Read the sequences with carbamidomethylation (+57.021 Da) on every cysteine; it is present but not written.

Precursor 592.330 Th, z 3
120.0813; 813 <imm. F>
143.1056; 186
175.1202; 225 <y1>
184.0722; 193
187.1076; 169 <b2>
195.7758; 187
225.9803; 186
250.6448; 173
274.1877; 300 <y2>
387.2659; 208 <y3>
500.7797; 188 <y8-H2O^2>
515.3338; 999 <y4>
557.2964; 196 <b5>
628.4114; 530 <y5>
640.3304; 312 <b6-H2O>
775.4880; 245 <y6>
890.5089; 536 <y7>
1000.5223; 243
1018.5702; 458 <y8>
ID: VSLEQTVQDFIQLVR - near certain
PTMs: none; Molecular formula: C79H131N21O25; Calculated mass: 1773.9625 Da; Explained intensity: 82%; Cleavages seen: 10 of 14; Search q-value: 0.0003; Residues the ladder does not order: V1-S2, L3-Q5, T6-V7

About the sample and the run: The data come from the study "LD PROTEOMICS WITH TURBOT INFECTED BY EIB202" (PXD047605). The sample is from Scophthalmus maximus. The sample: material: liver lipid droplets; time: 48 hours post-injection; treatment: PBS injection (control). Protease used: trypsin. Fragmentation by HCD; spectra measured on Q Exactive HF.